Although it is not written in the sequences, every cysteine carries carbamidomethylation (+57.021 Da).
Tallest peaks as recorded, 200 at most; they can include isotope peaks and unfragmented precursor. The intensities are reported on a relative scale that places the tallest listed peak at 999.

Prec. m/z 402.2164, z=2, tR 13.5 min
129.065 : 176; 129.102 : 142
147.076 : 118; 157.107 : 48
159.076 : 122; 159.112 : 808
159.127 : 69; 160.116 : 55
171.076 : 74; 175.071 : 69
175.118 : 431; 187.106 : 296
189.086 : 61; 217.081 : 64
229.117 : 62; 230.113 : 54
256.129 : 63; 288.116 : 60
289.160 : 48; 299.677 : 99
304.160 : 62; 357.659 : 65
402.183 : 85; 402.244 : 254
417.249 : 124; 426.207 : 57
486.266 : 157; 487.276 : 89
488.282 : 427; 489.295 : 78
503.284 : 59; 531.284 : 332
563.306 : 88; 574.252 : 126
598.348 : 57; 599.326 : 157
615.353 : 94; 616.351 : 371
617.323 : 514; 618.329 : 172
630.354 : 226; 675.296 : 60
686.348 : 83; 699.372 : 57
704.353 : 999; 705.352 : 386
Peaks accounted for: y1 +R 175.118; y2 +E 304.160; y3 +L 417.249; y4 +A 488.282; y5 +E 617.323; y6 +S 704.353; b2 +VS 187.106; y1-H2O 157.107; y6-H2O 686.348; a2 159.112; internal SE-CO 189.086; internal SE 217.081; internal SEA 288.116; a2 M+1 160.116; y5 M+1 618.329; y6 M+1 705.352
Proposed sequence: VSEALER
Probability: 99%
Close rivals: none
Modifications: none; Chemical formula: C33H58N10O13; Mass error: -0.3 ppm; Explained intensity: 57%; Order taken from the database: none

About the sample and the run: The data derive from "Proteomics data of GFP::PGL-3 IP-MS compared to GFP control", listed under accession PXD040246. The analysed material came from Caenorhabditis elegans. Conditions of this sample: material: embryos; treatment: heat stress (26 °C); extract: GFP-Trap immunoprecipitation. Digestion: trypsin. The fragmentation method was HCD, and the measurements were made on Orbitrap Exploris 480.